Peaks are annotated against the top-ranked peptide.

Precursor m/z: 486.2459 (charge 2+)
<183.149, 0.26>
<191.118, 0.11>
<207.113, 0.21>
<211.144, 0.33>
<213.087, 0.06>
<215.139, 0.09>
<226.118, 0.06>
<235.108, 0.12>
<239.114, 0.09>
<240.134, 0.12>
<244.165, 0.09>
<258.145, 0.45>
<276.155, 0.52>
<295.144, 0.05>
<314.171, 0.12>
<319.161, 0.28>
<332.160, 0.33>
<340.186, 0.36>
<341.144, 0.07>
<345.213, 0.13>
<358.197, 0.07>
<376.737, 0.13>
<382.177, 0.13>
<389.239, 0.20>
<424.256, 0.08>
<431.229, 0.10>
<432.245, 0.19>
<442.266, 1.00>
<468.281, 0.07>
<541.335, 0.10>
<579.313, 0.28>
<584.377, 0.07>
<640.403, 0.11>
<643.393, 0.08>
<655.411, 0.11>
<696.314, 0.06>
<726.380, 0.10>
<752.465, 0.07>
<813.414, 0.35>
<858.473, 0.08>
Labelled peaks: y3 at 319.16, y4 at 432.25, y5 at 579.31, y6 at 726.38, y7 at 813.41
Rank 1: SASFFIGDK [99%]
Modifications: none
Elemental formula: C45H66N10O14
Monoisotopic mass: 970.4760 Da
Precursor mass error: +1.3 ppm
Intensity explained: 17%
Backbone bonds with an ion: 5 of 8
Protein's organism: Chlorobaculum tepidum
Order taken from the database: S1-A2, G7-K9

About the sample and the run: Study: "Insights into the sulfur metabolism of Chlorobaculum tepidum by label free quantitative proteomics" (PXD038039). Biological source: Chlorobaculum tepidum TLS. Label-free proteomics of the green sulfur bacterium Chlorobaculum tepidum at different metabolic states: sulfur production (10 h), start (20 h) and end (40 h) of sulfur consumption after incubation. Whole cell lysates and purified extracellular sulfur globules were analysed. Conditions of this sample: material: whole cell lysate; time: 40 hours post incubation. Peptides were produced with trypsin as the protease. Which fragmentation method? HCD.